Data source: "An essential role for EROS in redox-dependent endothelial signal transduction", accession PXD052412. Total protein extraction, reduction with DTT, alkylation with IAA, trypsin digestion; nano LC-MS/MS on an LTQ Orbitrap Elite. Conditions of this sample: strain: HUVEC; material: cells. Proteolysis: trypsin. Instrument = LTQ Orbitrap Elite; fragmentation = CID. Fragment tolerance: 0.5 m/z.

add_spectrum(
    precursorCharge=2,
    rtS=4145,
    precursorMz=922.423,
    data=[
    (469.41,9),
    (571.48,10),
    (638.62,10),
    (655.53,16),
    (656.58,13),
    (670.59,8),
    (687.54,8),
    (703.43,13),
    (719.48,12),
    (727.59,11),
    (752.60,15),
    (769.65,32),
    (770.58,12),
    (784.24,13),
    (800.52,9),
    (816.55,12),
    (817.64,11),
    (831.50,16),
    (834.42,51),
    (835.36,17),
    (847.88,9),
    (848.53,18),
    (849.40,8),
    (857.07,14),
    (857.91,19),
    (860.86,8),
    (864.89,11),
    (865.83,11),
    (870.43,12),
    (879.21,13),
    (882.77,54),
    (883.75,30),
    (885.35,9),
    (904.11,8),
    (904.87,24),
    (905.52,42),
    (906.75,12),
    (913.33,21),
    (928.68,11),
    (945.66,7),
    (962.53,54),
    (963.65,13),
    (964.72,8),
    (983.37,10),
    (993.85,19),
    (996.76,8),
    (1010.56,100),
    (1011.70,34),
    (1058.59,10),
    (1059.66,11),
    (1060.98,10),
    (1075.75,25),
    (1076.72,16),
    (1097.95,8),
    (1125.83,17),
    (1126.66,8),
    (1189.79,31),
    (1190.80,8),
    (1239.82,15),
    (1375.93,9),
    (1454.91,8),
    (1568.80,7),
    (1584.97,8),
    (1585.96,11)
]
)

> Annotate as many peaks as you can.
1010.56 = b8, 962.53 = y8, 882.77 = b7, 834.42 = y7, 1011.70 = b8 13C, 769.65 = b6, 1189.79 = y10, 883.75 = b7 13C, 1075.75 = y9, 993.85 = b8-17, 835.36 = y7 13C, 1125.83 = b9, 655.53 = b5, 1076.72 = y9 13C, 752.60 = b6-17, 1239.82 = b10, 963.65 = y8 13C, 719.48 = y6, 770.58 = b6 13C, 816.55 = y7-18, 1058.59 = y9-17, 638.62 = b5-17, 469.41 = b4, 1375.93 = y11, 1097.95 = a9, 1190.80 = y10 13C, 1584.97 = b13, 1126.66 = b9 13C, 945.66 = y8-17

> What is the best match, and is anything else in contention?
IVQQWNLQDNDDDQL
P(correct): 99%
Could also be: nothing close

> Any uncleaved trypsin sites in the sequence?
No site was missed.

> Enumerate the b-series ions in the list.
b4, b5, b6, b7, b8, b9, b10 and b13.

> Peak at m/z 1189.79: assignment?
The m/z 1189.79 peak is y10, meaning the last 10 residues (NLQDNDDDQL), charge 1+.